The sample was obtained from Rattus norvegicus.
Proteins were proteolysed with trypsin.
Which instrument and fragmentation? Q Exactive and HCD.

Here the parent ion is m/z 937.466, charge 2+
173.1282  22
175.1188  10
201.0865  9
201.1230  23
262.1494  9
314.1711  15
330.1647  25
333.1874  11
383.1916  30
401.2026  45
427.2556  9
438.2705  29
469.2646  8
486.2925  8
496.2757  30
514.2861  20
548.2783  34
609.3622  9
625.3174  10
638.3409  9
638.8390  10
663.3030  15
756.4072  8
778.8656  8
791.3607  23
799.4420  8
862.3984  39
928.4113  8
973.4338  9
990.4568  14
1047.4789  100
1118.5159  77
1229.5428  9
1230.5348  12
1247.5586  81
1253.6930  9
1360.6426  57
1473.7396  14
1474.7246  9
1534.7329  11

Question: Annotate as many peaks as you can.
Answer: 1047.48 [y10], 1247.56 [y12], 1118.52 [y11], 1360.64 [y13], 401.20 [b4], 862.40 [y8], 548.28 [y5], 496.28 [b5-18], 383.19 [b4-18], 330.16 [b3], 791.36 [y7], 201.12 [b2], 173.13 [a2], 514.29 [b5], 314.17 [int IEA], 663.30 [y6], 990.46 [y9], 1230.53 [y12-17], 333.19 [y3], 175.12 [y1], 201.09 [int EA], 609.36 [b6-18], 1229.54 [y12-18], 427.26 [int IEAL], 973.43 [y9-17], 262.15 [y2], 486.29 [a5], 756.41 [b7]

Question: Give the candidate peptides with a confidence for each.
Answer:
1. SIEALLEAGQAQDSQASR - 99%

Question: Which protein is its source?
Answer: Ribosome-binding protein 1 (Rrbp1, F1M853), residues 1009 to 1026.

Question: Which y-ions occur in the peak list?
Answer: y1, y2, y3, y5, y6, y7, y8, y9, y10, y11, y12 and y13.